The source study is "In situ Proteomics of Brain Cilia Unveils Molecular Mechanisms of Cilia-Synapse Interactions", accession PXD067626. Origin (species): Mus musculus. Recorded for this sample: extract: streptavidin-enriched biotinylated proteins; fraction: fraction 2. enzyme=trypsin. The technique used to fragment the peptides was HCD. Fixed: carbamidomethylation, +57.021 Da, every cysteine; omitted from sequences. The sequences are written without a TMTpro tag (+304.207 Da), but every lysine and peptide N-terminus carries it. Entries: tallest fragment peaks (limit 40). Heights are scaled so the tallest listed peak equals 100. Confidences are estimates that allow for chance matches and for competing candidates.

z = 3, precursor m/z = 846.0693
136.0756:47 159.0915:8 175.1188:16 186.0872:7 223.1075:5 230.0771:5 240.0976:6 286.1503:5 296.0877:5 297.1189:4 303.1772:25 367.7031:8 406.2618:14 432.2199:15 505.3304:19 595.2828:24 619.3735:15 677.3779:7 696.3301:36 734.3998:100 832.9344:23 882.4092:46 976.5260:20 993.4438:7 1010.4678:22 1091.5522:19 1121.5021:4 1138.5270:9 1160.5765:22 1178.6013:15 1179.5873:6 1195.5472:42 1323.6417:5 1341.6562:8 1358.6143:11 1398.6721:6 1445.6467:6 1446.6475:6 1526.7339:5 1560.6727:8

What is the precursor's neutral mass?
2535.186 Da, from (m/z − 1.00728) × 3.

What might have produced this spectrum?
  TVNDLEDSYGQQWTYEQR [confident]

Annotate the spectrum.
175.12: y1, 303.18: y2, 432.22: y3, 595.28: y4, 696.33: y5, 882.41: y6, 1010.47: y7, 1138.53: y8, 1195.55: y9, 1358.61: y10, 1445.65: y11, 1560.67: y12, 406.26: b1, 505.33: b2, 619.37: b3, 734.40: b4, 976.53: b6, 1091.55: b7, 1341.66: b9, 1398.67: b10, 1526.73: b11, 286.15: y2-NH3, 993.44: y7-NH3, 1121.50: y8-NH3, 1160.58: b8-H2O, 1323.64: b9-H2O, 186.09: internal-GQ, 230.08: internal-ND, 136.08: immonium Y, 159.09: immonium W, 1446.65: y11 13C

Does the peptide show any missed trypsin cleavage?
It has none.